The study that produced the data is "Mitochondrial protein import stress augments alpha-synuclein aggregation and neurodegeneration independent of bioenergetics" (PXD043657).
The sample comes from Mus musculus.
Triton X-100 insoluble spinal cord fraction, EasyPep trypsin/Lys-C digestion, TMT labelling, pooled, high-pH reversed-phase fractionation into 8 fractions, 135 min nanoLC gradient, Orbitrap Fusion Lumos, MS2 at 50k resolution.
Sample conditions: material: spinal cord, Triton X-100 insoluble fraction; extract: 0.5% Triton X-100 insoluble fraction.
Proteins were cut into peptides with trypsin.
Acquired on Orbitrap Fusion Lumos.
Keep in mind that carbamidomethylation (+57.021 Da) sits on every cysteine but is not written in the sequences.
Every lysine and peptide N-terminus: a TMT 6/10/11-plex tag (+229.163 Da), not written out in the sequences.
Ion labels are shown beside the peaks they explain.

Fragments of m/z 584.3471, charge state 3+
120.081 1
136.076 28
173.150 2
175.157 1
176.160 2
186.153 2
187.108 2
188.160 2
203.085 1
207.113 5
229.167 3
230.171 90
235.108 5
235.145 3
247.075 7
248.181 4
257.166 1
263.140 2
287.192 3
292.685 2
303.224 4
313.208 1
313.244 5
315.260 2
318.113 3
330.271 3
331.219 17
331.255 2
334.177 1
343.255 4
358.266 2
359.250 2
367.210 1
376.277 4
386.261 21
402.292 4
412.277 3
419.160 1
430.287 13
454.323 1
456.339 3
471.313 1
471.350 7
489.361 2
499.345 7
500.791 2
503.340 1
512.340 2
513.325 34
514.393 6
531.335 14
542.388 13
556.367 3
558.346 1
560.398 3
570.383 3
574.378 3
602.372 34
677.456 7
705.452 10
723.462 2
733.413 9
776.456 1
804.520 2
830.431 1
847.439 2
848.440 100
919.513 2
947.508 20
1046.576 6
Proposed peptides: no confident match